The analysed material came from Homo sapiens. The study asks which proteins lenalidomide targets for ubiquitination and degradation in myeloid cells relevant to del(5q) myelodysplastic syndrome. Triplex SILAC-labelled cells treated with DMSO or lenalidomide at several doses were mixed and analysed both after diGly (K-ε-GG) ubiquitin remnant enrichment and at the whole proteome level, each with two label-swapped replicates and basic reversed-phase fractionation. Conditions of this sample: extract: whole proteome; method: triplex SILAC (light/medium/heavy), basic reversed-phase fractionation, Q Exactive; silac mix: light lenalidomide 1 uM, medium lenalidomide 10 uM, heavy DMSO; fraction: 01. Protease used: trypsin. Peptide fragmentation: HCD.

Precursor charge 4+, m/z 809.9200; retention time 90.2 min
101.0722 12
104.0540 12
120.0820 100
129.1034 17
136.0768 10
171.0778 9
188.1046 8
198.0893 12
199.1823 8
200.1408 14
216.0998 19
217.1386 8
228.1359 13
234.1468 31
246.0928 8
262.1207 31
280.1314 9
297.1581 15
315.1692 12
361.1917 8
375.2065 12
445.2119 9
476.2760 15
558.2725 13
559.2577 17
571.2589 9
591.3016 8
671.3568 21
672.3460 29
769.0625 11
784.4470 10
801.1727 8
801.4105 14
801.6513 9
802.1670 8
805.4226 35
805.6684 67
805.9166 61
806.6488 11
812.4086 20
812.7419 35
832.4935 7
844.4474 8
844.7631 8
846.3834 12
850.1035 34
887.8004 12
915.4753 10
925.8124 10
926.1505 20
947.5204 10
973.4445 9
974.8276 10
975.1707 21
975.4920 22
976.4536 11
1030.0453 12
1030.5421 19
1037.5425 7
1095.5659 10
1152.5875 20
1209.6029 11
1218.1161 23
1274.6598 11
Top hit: QSVFNIIMNMNEQNKQLEKDIKDLESK (very high, 99%)
Precursor error: +9.0 ppm | Share of listed intensity explained: 82% | Cleavages seen: 13 of 26 | Measured neutral mass: 3235.651 Da | Residues the ladder does not order: Q1-S2, N11-K19, D20-K22, L24-E25, S26-K27
Annotated peaks:
101.0722 12 a1
104.0540 12 imm M
120.0820 100 imm F
129.1034 17 y1-H2O
136.0768 10 unknown
171.0778 9 unknown
188.1046 8 a2
198.0893 12 b2-H2O
199.1823 8 unknown
200.1408 14 internal NI-CO
216.0998 19 b2
217.1386 8 unknown
228.1359 13 internal NI
234.1468 31 y2
246.0928 8 internal MN
262.1207 31 internal FN
280.1314 9 unknown
297.1581 15 b3-H2O
315.1692 12 b3
361.1917 8 internal VFN
375.2065 12 internal FNI
445.2119 9 b4-NH3
476.2760 15 y4
558.2725 13 b5-H2O
559.2577 17 b5-NH3
571.2589 9 unknown
591.3016 8 y5
671.3568 21 b6-H2O
672.3460 29 b6-NH3
769.0625 11 unknown
784.4470 10 b7-H2O
801.1727 8 unknown
801.4105 14 unknown
801.6513 9 unknown
802.1670 8 unknown
805.4226 35 p-H2O(4+)
805.6684 67 p-NH3(4+)
805.9166 61 p-NH3(4+) 13C
806.6488 11 unknown
812.4086 20 y20(3+)
812.7419 35 y20(3+) 13C
832.4935 7 unknown
844.4474 8 unknown
844.7631 8 unknown
846.3834 12 unknown
850.1035 34 y21(3+)
887.8004 12 y22(3+)
915.4753 10 b8-H2O
925.8124 10 y23(3+)
926.1505 20 y23(3+) 13C
947.5204 10 y8
973.4445 9 unknown
974.8276 10 y24(3+)
975.1707 21 y24(3+) 13C
975.4920 22 unknown
976.4536 11 unknown
1030.0453 12 y17(2+)
1030.5421 19 y17(2+) 13C
1037.5425 7 unknown
1095.5659 10 y18(2+)
1152.5875 20 y19(2+)
1209.6029 11 y20-NH3(2+)
1218.1161 23 y20(2+)
1274.6598 11 y21(2+)